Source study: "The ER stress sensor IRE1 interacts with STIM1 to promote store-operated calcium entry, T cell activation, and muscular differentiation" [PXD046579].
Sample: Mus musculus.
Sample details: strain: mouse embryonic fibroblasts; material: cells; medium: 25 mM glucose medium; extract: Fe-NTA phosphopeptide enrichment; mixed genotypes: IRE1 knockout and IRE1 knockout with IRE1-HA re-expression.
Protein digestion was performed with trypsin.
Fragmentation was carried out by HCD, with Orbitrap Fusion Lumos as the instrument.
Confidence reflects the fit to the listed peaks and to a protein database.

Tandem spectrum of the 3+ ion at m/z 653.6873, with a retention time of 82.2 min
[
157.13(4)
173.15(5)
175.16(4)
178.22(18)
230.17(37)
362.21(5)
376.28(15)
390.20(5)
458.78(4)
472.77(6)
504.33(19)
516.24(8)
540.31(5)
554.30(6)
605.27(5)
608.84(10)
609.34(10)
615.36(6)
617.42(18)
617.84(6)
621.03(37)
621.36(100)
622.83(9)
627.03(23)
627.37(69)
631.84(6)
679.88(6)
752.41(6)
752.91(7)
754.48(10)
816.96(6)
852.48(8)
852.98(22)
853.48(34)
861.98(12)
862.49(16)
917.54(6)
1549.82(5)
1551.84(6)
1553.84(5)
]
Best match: [TMT6plex]-C[Carbamidomethyl]GS[Phospho]K[TMT6plex]AYHLQK[TMT6plex] (high)
Elemental formula: C75[13C]12H143N19[15N]3O24PS | Cleavages seen: 6 of 9 | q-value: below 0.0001 | Species: Mus musculus | Neutral mass: 1958.040 Da | Residues whose order the peaks leave open: G2-A5
Identified fragments:
[
157.13(4) unknown
173.15(5) unknown
175.16(4) unknown
178.22(18) unknown
230.17(37) tag ion
362.21(5) a1
376.28(15) y1
390.20(5) b1
458.78(4) unknown
472.77(6) b5-H3PO4^2
504.33(19) y2
516.24(8) b3-H3PO4
540.31(5) unknown
554.30(6) b6-H3PO4^2
605.27(5) unknown
608.84(10) unknown
609.34(10) unknown
615.36(6) unknown
617.42(18) y3
617.84(6) unknown
621.03(37) precursor-H3PO4^3
621.36(100) unknown
622.83(9) b7-H3PO4^2
627.03(23) unknown
627.37(69) unknown
631.84(6) unknown
679.88(6) unknown
752.41(6) unknown
752.91(7) unknown
754.48(10) y4
816.96(6) unknown
852.48(8) unknown
852.98(22) unknown
853.48(34) unknown
861.98(12) unknown
862.49(16) unknown
917.54(6) y5
1549.82(5) unknown
1551.84(6) y9-H2O
1553.84(5) unknown
]